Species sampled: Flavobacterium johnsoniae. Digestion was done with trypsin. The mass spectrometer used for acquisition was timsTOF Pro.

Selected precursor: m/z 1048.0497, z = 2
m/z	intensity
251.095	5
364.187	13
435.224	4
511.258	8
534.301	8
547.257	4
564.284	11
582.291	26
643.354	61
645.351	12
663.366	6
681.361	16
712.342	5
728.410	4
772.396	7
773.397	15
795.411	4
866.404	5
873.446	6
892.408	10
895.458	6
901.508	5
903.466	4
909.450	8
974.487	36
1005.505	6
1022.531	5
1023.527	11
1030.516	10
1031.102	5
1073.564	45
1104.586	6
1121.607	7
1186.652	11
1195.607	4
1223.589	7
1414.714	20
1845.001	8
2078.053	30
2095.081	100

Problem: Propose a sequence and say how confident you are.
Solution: SYLFAVNNIVTTEPVSNAR
Chance of being right: 0.99

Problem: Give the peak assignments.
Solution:
2095.081,precursor
643.354,y6
1073.564,y10
974.487,y9
582.291,b5
1414.714,y13
681.361,b6
364.187,b3
564.284,b5-H2O
1186.652,y11
892.408,b8-NH3
1845.001,y17
909.450,b8
511.258,b4
772.396,y7
1121.607,b10
873.446,y8
1005.505,b9-NH3
1104.586,b10-NH3
1022.531,b9
795.411,b7

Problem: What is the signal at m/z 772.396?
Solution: The ion at m/z 772.396 is y7, corresponding to the last 7 residues (EPVSNAR), charge 1+.

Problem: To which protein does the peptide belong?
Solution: Alpha-2-macroglobulin domain protein (SAMN05444388_101405, A0A1M5GGP9), residues 582 to 600 (not unique: other genes encoding it, 1).

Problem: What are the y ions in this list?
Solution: y6, y7, y8, y9, y10, y11, y13 and y17.